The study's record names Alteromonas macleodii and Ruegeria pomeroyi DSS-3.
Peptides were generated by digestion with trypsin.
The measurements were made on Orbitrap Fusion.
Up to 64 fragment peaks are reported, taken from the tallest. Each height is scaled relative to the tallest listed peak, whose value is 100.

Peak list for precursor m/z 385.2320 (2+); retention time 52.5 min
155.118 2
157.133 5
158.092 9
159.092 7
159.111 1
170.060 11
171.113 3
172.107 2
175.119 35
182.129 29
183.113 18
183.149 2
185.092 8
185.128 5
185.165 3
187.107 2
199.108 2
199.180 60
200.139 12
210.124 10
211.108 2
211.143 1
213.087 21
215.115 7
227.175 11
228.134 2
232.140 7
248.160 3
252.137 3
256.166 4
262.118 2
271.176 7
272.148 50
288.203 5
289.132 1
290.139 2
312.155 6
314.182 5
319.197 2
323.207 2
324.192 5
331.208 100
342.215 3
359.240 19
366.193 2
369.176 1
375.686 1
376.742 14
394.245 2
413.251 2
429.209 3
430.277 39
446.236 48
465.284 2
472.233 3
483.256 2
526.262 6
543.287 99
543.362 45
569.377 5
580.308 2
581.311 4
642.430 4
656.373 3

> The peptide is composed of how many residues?
Peptide length = 7 residues.

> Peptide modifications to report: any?
No reportable modification.

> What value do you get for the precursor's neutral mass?
First m/z − 1.00728, then × 2: 768.449 Da.

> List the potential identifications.
1) ILPDVGR [0.99]

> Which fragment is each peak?
158.092 -> y1-NH3+, 175.119 -> y1+, 183.149 -> internal-LP-CO, 185.092 -> internal-PD-CO, 199.180 -> a2+, 211.143 -> internal-LP, 213.087 -> internal-PD, 215.115 -> y2-NH3+, 227.175 -> b2+, 232.140 -> y2+, 272.148 -> y5++, 312.155 -> internal-PDV, 314.182 -> y3-NH3+, 331.208 -> y3+, 369.176 -> internal-PDVG, 429.209 -> y4-NH3+, 446.236 -> y4+, 526.262 -> y5-NH3+, 543.287 -> y5+, 656.373 -> y6+

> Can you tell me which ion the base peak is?
Identity of m/z 331.208: y3+ - the last 3 residues (VGR), charge 1+.